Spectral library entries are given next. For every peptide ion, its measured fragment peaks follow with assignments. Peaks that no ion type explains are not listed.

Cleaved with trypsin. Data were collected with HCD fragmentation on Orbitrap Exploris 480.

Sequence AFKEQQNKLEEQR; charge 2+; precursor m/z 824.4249
120.080 : 9 (F immonium)
175.119 : 22 (y1+)
191.117 : 15 (a2+)
276.170 : 7 (int FK)
303.177 : 44 (y2+)
347.205 : 9 (b3+)
432.219 : 22 (y3+)
458.237 : 12 (b4-H2O+)
476.249 : 27 (b4+)
561.262 : 24 (y4+)
578.296 : 7 (y9-NH3++)
604.311 : 13 (b5+)
642.319 : 6 (y10-H2O++)
651.324 : 20 (y10++)
674.346 : 28 (y5+)
706.858 : 13 (y11-NH3++)
715.370 : 63 (y11++)
732.367 : 9 (b6+)
780.388 : 5 (y12-NH3++)
788.904 : 21 (y12++)
802.437 : 19 (y6+)
815.414 : 37 (p-H2O++)
815.912 : 100 (p-NH3++)
846.406 : 6 (b7+)
916.481 : 33 (y7+)
974.498 : 10 (b8+)
1027.516 : 6 (y8-NH3+)
1044.541 : 30 (y8+)
1087.585 : 8 (b9+)
1155.564 : 12 (y9-NH3+)
1172.601 : 44 (y9+)
1216.636 : 11 (b10+)
1284.625 : 8 (y10-NH3+)
1301.640 : 47 (y10+)
1345.670 : 17 (b11+)
1429.744 : 8 (y11+)
1473.743 : 6 (b12+)
Match confidence: 0.99

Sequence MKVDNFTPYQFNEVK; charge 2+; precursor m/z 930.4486
101.071 : 39 (Q immonium)
129.102 : 99 (y1-H2O+)
147.112 : 19 (y1+)
246.181 : 15 (y2+)
260.142 : 30 (b2+)
359.210 : 26 (b3+)
474.237 : 20 (b4+)
489.266 : 11 (y4+)
588.280 : 10 (b5+)
636.336 : 14 (y5+)
718.325 : 11 (b6-NH3+)
735.354 : 17 (b6+)
764.390 : 10 (y6+)
819.371 : 10 (b7-NH3+)
836.395 : 28 (b7+)
864.934 : 13 (y14++)
1024.507 : 100 (y8+)
1125.556 : 50 (y9+)
1272.624 : 19 (y10+)
1386.666 : 19 (y11+)
1501.691 : 32 (y12+)
1600.760 : 27 (y13+)
Match confidence: 0.99

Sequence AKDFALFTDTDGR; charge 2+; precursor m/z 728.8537
183.112 : 6 (b2-NH3+)
200.139 : 40 (b2+)
232.140 : 45 (y2+)
263.102 : 6 (int DF)
297.155 : 8 (b3-H2O+)
315.166 : 33 (b3+)
334.137 : 14 (int DFA)
447.225 : 7 (int DFAL)
448.214 : 21 (y4+)
533.271 : 17 (b5+)
563.240 : 12 (y5+)
618.361 : 7 (a6+)
646.358 : 20 (b6+)
664.288 : 43 (y6+)
693.336 : 15 (y12++)
719.850 : 9 (p-H2O++)
793.429 : 10 (b7+)
811.357 : 100 (y7+)
924.440 : 89 (y8+)
995.478 : 67 (y9+)
1142.546 : 48 (y10+)
1225.573 : 8 (b11+)
1257.573 : 92 (y11+)
Match confidence: 0.99

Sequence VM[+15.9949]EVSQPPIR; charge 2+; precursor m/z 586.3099
101.071 : 4 (Q immonium)
104.053 : 4 (M immonium)
175.119 : 12 (y1+)
183.112 : 14 (b2-CH4SO+)
226.118 : 5 (int QP)
247.110 : 33 (b2+)
249.090 : 4 (int M[+15.9949]E-CO)
277.085 : 13 (int M[+15.9949]E)
312.154 : 6 (b3-CH4SO+)
376.152 : 36 (b3+)
385.259 : 3 (y3+)
447.227 : 6 (a4+)
475.221 : 6 (b4+)
482.308 : 48 (y4+)
504.777 : 7 (y9-CH4SO++)
536.776 : 8 (y9++)
554.311 : 23 (p-CH4SO++)
610.368 : 10 (y5+)
697.398 : 64 (y6+)
796.467 : 39 (y7+)
907.503 : 5 (y8-H2O+)
925.509 : 100 (y8+)
1072.546 : 4 (y9+)
Match confidence: 0.99